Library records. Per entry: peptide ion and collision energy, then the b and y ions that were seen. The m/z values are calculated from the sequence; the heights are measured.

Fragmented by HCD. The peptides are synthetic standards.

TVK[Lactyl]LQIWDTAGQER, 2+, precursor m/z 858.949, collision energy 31
175.119   512 [y1],
201.123   291 [b2],
401.239   831 [b3],
432.220   29 [y3],
489.242   315 [y4],
514.324   187 [b4],
538.262   6 [y9++],
560.279   166 [y5],
642.382   67 [b5],
661.326   427 [y6],
776.353   397 [y7],
808.426   13 [y13++],
962.433   999 [y8],
1075.517   521 [y9],
1203.575   612 [y10],
1316.659   346 [y11],
1516.775   68 [y12]

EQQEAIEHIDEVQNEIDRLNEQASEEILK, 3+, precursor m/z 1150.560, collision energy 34
147.113   725 [y1],
258.108   864 [b2],
260.197   999 [y2],
373.281   413 [y3],
386.167   220 [b3],
502.324   260 [y4],
515.210   155 [b4],
586.247   319 [b5],
699.331   141 [b6],
715.386   453 [y12++],
718.398   132 [y6],
789.435   180 [y7],
828.373   157 [b7],
965.432   311 [b8],
1064.548   163 [y18++],
1078.516   196 [b9],
1089.009   156 [b18++],
1129.069   347 [y19++],
1145.551   781 [b19++],
1186.582   410 [y20++],
1193.543   280 [b10],
1202.572   149 [b20++],
1243.125   447 [y21++],
1311.654   631 [y22++],
1322.586   180 [b11],
1331.123   145 [b22++],
1366.642   345 [b23++],
1376.175   378 [y23++],
1421.654   211 [b12],
1429.765   213 [y12],
1432.717   425 [y24++],
1468.236   202 [y25++],
1532.757   183 [y26++],
1539.200   470 [b26++],
1595.742   214 [b27++]

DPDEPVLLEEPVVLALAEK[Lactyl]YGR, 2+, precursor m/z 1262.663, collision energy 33
175.119   273 [y1],
213.087   195 [b2],
328.114   184 [b3],
457.157   193 [b4],
595.320   164 [y4],
653.278   193 [b6],
766.362   168 [b7],
979.521   153 [y8],
1092.605   217 [y9],
1387.794   999 [y12],
1516.837   267 [y13],
1645.880   326 [y14],
1758.964   304 [y15],
1872.048   168 [y16]

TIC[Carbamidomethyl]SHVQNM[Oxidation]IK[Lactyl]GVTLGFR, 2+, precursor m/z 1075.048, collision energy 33
175.119   456 [y1],
215.139   187 [b2],
379.209   592 [y3],
492.293   257 [y4],
593.341   691 [y5],
749.430   999 [y7],
844.451   275 [y14++],
949.547   699 [y8],
1062.631   331 [y9],
1323.709   266 [y11],
1451.767   616 [y12],
1550.836   192 [y13]

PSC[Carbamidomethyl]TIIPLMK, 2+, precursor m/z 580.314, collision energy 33
147.113   146 [y1],
185.092   159 [b2],
278.153   246 [y2],
301.191   6 [y5++],
345.123   85 [b3],
391.237   45 [y3],
446.170   105 [b4],
488.290   999 [y4],
559.254   141 [b5],
601.374   194 [y5],
672.339   178 [b6],
714.458   111 [y6],
769.391   40 [b7],
815.506   180 [y7],
882.475   41 [b8],
975.537   176 [y8],
1062.569   280 [y9]

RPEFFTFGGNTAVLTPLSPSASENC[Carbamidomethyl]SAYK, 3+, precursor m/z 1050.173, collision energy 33
147.113   103 [y1],
254.161   76 [b2],
310.176   77 [y2],
381.213   76 [y3],
468.245   65 [y4],
577.275   147 [b10++],
607.261   121 [y11++],
627.799   631 [b11++],
650.777   68 [y12++],
663.317   214 [b12++],
677.341   115 [b5],
712.852   116 [b13++],
742.319   185 [y6],
755.846   78 [y14++],
769.394   52 [b14++],
778.388   126 [b6],
871.361   86 [y7],
925.457   158 [b7],
958.393   221 [y8],
968.502   48 [b18++],
982.478   145 [b8],
1029.431   114 [y9],
1039.500   173 [b9],
1116.463   130 [y10],
1153.542   153 [b10],
1213.515   999 [y11],
1254.590   112 [b11],
1300.547   434 [y12],
1325.627   446 [b12],
1413.631   66 [y13],
1424.696   406 [b13],
1510.684   950 [y14],
1537.780   133 [b14],
1611.732   216 [y15],
1638.828   232 [b15]

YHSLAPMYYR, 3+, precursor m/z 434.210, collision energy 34
175.119   339 [y1],
301.130   547 [b2],
335.171   24 [b6++],
338.182   325 [y2],
365.173   93 [y5++],
388.162   302 [b3],
501.246   999 [y3],
572.283   451 [b5],
632.286   669 [y4],
669.336   19 [b6],
729.339   268 [y5],
800.376   16 [y6]

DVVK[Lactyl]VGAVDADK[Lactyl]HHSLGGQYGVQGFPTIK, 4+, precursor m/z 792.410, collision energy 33
147.113   186 [y1],
215.103   780 [b2],
229.652   24 [y4++],
260.197   164 [y2],
314.171   254 [b3],
361.245   70 [y3],
395.727   69 [y7++],
458.297   999 [y4],
514.287   446 [b4],
605.366   111 [y5],
605.979   57 [b16+++],
613.356   90 [b5],
662.387   680 [y6],
714.364   86 [y19+++],
741.414   38 [b7],
776.385   198 [y21+++],
790.446   589 [y7],
809.408   48 [y22+++],
852.094   31 [y24+++],
885.117   54 [y25+++],
889.514   158 [y8],
913.471   39 [y17++],
946.536   399 [y9],
1013.529   88 [y18++],
1029.516   76 [b19++],
1106.561   107 [y20++],
1109.599   180 [y10],
1139.559   83 [b21++],
1164.074   198 [y21++],
1213.609   94 [y22++],
1249.127   58 [y23++],
1277.638   258 [y24++],
1327.172   100 [y25++],
1351.700   101 [y13],
1464.785   32 [y14],
1551.817   34 [y15],
1688.875   44 [y16]